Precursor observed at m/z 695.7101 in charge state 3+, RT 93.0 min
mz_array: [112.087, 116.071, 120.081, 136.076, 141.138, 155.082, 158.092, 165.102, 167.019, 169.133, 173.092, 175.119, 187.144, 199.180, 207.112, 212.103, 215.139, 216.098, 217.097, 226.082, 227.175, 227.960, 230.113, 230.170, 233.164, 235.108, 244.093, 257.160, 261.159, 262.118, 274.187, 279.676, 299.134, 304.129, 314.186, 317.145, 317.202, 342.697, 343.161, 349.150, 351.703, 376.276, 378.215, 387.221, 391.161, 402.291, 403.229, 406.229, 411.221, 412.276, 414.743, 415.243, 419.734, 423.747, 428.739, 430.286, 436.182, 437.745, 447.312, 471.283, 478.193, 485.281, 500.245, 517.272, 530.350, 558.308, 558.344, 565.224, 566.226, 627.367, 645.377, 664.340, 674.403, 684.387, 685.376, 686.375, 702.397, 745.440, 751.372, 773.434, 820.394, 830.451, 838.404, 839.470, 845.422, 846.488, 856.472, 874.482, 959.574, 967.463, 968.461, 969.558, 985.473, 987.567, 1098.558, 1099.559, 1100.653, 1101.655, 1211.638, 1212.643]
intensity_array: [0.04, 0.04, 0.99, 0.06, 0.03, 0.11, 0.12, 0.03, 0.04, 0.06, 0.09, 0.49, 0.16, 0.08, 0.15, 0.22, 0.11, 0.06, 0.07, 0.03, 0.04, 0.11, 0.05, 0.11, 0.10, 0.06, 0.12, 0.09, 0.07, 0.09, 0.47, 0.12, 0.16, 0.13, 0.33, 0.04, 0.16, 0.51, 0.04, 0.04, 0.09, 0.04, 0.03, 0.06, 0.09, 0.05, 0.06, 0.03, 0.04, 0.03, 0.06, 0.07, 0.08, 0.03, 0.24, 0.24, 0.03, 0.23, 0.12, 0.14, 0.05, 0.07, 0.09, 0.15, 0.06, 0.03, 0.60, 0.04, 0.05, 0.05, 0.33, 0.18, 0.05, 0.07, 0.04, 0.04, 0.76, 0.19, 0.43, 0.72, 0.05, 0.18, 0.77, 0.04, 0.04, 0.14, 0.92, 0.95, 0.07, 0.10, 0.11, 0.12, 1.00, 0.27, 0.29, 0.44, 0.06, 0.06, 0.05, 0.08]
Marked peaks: 175.119 is y1, 274.187 is y2, 403.229 is y3, 517.272 is y4, 664.340 is y5, 751.372 is y6, 838.404 is y7, 985.473 is y8, 1098.558 is y9, 1211.638 is y10, 317.202 is b1, 430.286 is b2, 558.344 is b3, 645.377 is b4, 702.397 is b5, 773.434 is b6, 874.482 is b7, 987.567 is b8, 1100.653 is b9, 158.092 is y1-NH3, 257.160 is y2-NH3, 500.245 is y4-NH3, 820.394 is y7-H2O, 967.463 is y8-H2O, 412.276 is b2-H2O, 627.367 is b4-H2O, 684.387 is b5-H2O, 685.376 is b5-NH3, 856.472 is b7-H2O, 969.558 is b8-H2O, 402.291 is a2, 530.350 is a3, 674.403 is a5, 745.440 is a6, 846.488 is a7, 959.574 is a8, 155.082 is int. AT-H2O, 173.092 is int. AT, 187.144 is int. TL-CO, 199.180 is int. LL-CO, 207.112 is int. FS-CO, 212.103 is int. GAT-H2O, 215.139 is int. TL, 216.098 is int. QS, 217.097 is int. FS-H2O, 226.082 is int. NE-H2O, 227.175 is int. LL, 230.113 is int. GAT, 233.164 is int. LF-CO, 235.108 is int. FS, 244.093 is int. NE, 261.159 is int. LF, 262.118 is int. FN, 317.145 is int. SGAT, 343.161 is int. NEV, 349.150 is int. SFN, 391.161 is int. FNE, 436.182 is int. SSFN, 478.193 is int. SFNE, 112.087 is immonium R-NH3, 120.081 is immonium F, 230.170 is intact tag, 968.461 is y8-H2O iso1, 1101.655 is b9 iso1
Candidates:
  [+229.1629]-SLQSGATLLFSSFNEVR: 0.99
PTMs: a TMT 6/10/11-plex tag on the N-terminus; Elemental formula: C90[13C]4H150N23[15N]O29; Calculated mass: 2084.1105 Da; Matched intensity: 77%; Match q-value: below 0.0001; Measured neutral mass: 2084.108 Da

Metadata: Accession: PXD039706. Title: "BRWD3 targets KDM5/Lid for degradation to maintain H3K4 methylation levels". Sample: Drosophila melanogaster. Proteolytic enzyme: trypsin. The mass spectrometer used was Orbitrap Fusion, with HCD as the fragmentation method.